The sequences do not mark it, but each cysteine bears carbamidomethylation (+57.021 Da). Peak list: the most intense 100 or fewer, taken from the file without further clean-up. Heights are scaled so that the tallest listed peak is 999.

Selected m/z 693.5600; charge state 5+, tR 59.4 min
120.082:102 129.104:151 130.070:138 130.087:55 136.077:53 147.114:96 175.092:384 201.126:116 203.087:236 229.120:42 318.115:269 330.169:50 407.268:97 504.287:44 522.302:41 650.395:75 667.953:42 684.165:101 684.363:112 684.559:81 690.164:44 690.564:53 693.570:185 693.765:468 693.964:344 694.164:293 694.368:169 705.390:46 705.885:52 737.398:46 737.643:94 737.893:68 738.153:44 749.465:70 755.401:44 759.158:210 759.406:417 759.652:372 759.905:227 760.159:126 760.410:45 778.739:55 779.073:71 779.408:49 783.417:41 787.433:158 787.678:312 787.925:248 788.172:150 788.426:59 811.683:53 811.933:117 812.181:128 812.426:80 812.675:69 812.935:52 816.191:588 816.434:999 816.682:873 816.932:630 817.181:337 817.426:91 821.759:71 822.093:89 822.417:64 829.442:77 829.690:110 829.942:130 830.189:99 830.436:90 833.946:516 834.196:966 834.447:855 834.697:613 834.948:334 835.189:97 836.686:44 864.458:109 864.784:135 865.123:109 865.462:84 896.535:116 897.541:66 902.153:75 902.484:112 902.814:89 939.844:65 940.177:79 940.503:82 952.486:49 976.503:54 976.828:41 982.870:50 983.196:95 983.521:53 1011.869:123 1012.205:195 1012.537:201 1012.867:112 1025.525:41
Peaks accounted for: 147.11: y1 +K, 407.27: y3 +FL, 522.30: y4 +D, 650.40: y5 +K, 749.47: y6 +V, 896.54: y7 +F, 778.74: y20 3+, 821.76: y21 3+ +E, 864.46: y22 3+ +K, 902.15: y23 3+ +L, 939.84: y24 3+ +L, 982.87: y25 3+ +E, 1011.87: y26 3+ +S, 203.09: b2 +MA, 318.12: b3 +D, 129.10: y1-H2O, 130.09: y1-NH3, 504.29: y4-H2O, 175.09: a2, 690.16: parent-NH3 5+, 120.08: F immonium, 779.07: y20 3+ M+1, 779.41: y20 3+ M+2, 822.09: y21 3+ M+1, 864.78: y22 3+ M+1, 865.12: y22 3+ M+2, 865.46: y22 3+ M+3, 897.54: y7 M+1, 902.48: y23 3+ M+1, 902.81: y23 3+ M+2, 940.18: y24 3+ M+1, 940.50: y24 3+ M+2, 983.20: y25 3+ M+1, 1012.21: y26 3+ M+1, 1012.54: y26 3+ M+2, 1012.87: y26 3+ M+3
Sequence: MADLSELLKEGTKEAHDRAENTQFVKDFLK
Confidence: almost certain
Runners-up: none
Calculated mass: 3462.7453 Da; Error: +5.3 ppm; Share of listed intensity explained: 23%; Protein: Heme oxygenase 2 (HMOX2, P30519); Protein's organism: Homo sapiens; Precursor neutral mass: 3462.764 Da

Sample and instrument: In terms of species, the sample is from Homo sapiens. Proteolysis: trypsin. Peptide fragmentation: HCD.